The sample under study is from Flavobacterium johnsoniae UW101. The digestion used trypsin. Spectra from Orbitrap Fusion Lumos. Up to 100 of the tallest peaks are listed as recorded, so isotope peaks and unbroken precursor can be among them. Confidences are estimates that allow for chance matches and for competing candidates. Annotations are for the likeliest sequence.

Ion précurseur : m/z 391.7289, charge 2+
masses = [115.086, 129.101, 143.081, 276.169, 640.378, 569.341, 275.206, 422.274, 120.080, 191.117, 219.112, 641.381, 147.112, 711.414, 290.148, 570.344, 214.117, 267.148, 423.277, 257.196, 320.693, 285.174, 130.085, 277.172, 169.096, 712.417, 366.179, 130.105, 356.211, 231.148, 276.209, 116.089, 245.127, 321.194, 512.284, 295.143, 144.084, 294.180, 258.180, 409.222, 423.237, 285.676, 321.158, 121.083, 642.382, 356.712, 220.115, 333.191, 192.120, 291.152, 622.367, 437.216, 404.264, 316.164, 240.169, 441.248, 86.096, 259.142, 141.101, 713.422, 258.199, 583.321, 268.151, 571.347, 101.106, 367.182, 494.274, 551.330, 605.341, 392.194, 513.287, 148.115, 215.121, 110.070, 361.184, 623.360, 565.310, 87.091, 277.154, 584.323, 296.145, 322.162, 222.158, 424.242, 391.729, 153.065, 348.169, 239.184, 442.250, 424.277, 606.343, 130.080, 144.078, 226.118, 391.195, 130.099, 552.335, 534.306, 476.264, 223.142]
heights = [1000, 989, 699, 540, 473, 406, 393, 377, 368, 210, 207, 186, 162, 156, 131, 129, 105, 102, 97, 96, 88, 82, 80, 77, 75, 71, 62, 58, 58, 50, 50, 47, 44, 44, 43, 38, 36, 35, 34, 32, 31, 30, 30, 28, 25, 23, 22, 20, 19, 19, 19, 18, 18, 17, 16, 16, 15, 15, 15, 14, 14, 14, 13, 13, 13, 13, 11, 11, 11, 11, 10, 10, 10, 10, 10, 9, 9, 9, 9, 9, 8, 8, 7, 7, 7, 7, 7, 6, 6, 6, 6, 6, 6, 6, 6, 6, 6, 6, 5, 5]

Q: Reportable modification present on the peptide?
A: No modification to report.

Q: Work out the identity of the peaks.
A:
m/z 101.11: K immonium
m/z 115.09: a(2)+
m/z 116.09: a(2)+ M+1
m/z 120.08: F immonium
m/z 121.08: F immonium M+1
m/z 129.10: y(1)-H2O+
m/z 130.09: y(1)-NH3+
m/z 143.08: b(2)+
m/z 144.08: b(2)+ M+1
m/z 147.11: y(1)+
m/z 148.12: y(1)+ M+1
m/z 191.12: internal-AF-CO
m/z 192.12: internal-AF-CO M+1
m/z 214.12: b(3)+
m/z 215.12: b(3)+ M+1
m/z 219.11: internal-AF
m/z 220.12: internal-AF M+1
m/z 257.20: y(2)-H2O+
m/z 258.18: y(2)-NH3+
m/z 258.20: y(2)-H2O+ M+1
m/z 267.15: internal-FF-CO
m/z 268.15: internal-FF-CO M+1
m/z 275.21: y(2)+
m/z 276.17: internal-FK
m/z 276.21: y(2)+ M+1
m/z 277.17: internal-FK M+1
m/z 285.17: y(4)++
m/z 285.68: y(4)++ M+1
m/z 290.15: internal-AAF
m/z 291.15: internal-AAF M+1
m/z 295.14: internal-FF
m/z 296.15: internal-FF M+1
m/z 320.69: y(5)++
m/z 321.19: y(5)++ M+1
m/z 333.19: a(4)+
m/z 356.21: y(6)++
m/z 356.71: y(6)++ M+1
m/z 361.18: b(4)+
m/z 366.18: internal-AFF
m/z 367.18: internal-AFF M+1
m/z 391.73: precursor++
m/z 404.26: y(3)-H2O+
m/z 422.27: y(3)+
m/z 423.24: internal-FFK
m/z 423.28: y(3)+ M+1
m/z 424.24: internal-FFK M+1
m/z 424.28: y(3)+ M+2
m/z 437.22: internal-AAFF
m/z 494.27: internal-AFFK
m/z 551.33: y(4)-H2O+
m/z 552.34: y(4)-H2O+ M+1
m/z 569.34: y(4)+
m/z 570.34: y(4)+ M+1
m/z 571.35: y(4)+ M+2
m/z 640.38: y(5)+
m/z 641.38: y(5)+ M+1
m/z 642.38: y(5)+ M+2
m/z 711.41: y(6)+
m/z 712.42: y(6)+ M+1
m/z 713.42: y(6)+ M+2

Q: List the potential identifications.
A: AAAFFKK 99%